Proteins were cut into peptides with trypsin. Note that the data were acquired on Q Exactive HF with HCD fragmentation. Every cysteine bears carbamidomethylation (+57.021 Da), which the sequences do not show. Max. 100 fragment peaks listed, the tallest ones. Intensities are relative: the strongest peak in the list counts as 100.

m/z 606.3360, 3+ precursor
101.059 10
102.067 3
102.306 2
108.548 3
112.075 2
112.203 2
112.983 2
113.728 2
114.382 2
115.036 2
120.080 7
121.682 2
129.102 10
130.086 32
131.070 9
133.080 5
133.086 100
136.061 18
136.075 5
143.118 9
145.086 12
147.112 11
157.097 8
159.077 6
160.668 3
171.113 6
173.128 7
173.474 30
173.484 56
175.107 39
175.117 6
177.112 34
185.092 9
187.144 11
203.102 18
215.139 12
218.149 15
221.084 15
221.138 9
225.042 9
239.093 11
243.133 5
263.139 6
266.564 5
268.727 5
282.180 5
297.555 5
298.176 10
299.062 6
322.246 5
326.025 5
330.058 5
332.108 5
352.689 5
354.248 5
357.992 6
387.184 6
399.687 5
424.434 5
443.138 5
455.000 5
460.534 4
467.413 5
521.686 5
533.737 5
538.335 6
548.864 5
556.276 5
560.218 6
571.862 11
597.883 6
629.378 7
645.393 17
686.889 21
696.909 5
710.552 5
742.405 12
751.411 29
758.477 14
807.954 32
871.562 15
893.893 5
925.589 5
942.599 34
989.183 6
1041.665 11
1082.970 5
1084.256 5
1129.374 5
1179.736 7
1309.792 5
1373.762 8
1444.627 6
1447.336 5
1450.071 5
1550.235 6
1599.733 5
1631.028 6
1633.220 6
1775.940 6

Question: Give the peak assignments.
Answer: y1 at 147.112; y2 at 218.149; y6 at 645.393; y7 at 758.477; y8 at 871.562; y9 at 942.599; y10 at 1041.665; y11(2+) at 571.862; y12(2+) at 629.378; y13(2+) at 686.889; y14(2+) at 751.411; y15(2+) at 807.954; b2 at 203.102; y1-H2O at 129.102; y1-NH3 at 130.086; y14-H2O(2+) at 742.405; b2-H2O at 185.092; b3-H2O at 298.176; a2 at 175.107; internal DDT at 332.108

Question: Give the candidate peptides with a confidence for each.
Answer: TTLEDDTVALLKEAVAK, very strong

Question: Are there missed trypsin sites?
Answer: missed=1; after K12.

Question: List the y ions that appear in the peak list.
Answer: y1, y2, y6, y7, y8, y9, y10, y11, y12, y13, y14 and y15.

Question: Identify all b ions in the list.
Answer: b2.